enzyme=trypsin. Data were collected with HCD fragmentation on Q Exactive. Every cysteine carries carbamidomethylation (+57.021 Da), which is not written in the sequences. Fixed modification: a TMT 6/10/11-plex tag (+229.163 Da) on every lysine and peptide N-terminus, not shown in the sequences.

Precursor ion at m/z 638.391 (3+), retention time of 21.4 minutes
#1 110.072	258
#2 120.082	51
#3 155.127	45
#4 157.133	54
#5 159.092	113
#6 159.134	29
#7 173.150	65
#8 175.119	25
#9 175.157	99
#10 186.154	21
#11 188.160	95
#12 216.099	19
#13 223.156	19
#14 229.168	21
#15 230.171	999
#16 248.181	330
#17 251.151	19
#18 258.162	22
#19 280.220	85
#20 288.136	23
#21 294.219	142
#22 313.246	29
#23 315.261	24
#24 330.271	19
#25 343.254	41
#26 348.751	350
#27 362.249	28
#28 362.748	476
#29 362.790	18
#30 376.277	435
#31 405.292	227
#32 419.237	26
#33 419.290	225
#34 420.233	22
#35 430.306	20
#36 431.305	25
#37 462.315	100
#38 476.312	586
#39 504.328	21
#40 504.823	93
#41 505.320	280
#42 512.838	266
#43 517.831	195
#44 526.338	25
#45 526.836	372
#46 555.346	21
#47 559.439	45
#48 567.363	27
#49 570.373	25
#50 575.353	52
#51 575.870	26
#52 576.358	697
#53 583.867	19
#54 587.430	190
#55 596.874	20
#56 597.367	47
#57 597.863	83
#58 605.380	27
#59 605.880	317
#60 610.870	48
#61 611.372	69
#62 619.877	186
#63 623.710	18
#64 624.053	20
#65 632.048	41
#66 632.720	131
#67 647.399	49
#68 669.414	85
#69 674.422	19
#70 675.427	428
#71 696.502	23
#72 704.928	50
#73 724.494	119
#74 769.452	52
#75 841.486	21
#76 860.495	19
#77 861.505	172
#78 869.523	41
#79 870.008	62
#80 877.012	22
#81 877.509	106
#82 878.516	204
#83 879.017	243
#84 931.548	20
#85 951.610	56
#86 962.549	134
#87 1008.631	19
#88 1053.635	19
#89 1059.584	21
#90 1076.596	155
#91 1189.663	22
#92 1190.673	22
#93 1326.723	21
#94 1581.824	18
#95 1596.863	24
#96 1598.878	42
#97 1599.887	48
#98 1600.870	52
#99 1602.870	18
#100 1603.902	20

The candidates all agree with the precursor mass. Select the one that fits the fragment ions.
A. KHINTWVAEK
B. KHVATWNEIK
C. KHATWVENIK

Answer: A (KHINTWVAEK). The number of matched b and y ions is 19 for A, 8 for B and 8 for C.

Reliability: confident
Explained peaks:
376.277	y1
505.320	y2
576.358	y3
675.427	y4
861.505	y5
962.549	y6
1076.596	y7
587.430	b1
294.219	b1 2+
724.494	b2
362.748	b2 2+
419.290	b3 2+
951.610	b4
476.312	b4 2+
526.836	b5 2+
619.877	b6 2+
669.414	b7 2+
704.928	b8 2+
769.452	b9 2+
517.831	b5-H2O 2+
610.870	b6-H2O 2+
559.439	a1
632.720	precursor-NH3 3+
216.099	internal NT
223.156	internal HI-CO
251.151	internal HI
288.136	internal TW
110.072	imm H
159.092	imm W
230.171	whole tag
611.372	b6-H2O 2+ 13C